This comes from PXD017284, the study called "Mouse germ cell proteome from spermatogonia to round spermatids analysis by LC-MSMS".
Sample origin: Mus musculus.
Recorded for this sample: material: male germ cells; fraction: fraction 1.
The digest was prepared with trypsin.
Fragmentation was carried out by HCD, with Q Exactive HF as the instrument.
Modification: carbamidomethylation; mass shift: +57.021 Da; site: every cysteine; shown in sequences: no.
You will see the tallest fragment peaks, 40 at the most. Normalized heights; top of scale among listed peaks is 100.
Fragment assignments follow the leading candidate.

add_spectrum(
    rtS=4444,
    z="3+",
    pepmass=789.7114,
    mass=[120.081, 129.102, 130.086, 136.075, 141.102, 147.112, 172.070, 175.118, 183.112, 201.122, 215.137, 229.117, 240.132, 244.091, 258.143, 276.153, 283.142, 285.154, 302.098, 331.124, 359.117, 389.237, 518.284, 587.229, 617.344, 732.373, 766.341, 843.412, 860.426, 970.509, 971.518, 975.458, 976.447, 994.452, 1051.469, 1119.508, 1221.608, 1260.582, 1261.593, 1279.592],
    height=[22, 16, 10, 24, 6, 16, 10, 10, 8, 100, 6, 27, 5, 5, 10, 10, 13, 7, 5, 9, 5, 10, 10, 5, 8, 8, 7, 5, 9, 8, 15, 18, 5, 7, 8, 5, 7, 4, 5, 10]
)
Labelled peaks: 201.122 a2, 229.117 b2, 975.458 y8, 129.102 y1-H2O, 147.112 y1, 130.086 y1-NH3, 276.153 y2, 518.284 y4, 258.143 y2-H2O, 1279.592 b12, 389.237 y3, 860.426 y7, 331.124 internal SQD, 732.373 y6, 617.344 y5, 994.452 b9, 359.117 internal DQD, 1261.593 b12-H2O, 976.447 b9-H2O, 244.091 internal QD, 843.412 y7-NH3, 1260.582 y11
Hits:
- DLSQDIHGQLGDIDQDVEIEK (prob. 99%)
Mods: none | Error: -4.8 ppm | Protein: Fanconi anemia group I protein homolog (Fanci, Q8K368) | Residues: 1044-1064 | Neutral mass: 2366.112 Da | Stretches of unproven order: D1-L2, S3-Q9, G11-D12